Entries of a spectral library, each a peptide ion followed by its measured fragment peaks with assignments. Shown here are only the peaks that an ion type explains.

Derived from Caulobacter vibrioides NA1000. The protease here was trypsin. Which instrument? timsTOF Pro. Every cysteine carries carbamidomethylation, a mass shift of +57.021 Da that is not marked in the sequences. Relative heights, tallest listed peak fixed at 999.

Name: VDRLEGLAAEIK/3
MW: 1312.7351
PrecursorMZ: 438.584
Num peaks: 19
260.196 289 y2
272.123 142 int AAE
371.204 344 b3
385.206 107 int LAAE
389.235 82 y3
456.295 62 a4
460.276 517 y4
484.282 63 b4
514.258 141 int DRLE
531.314 786 y5
607.842 226 y11 2+
613.327 640 b5
642.358 173 a6
652.346 100 b6-H2O
670.348 999 b6
755.443 310 a7
783.428 149 b7
830.464 78 y8
854.472 83 b8
Posterior probability: 0.99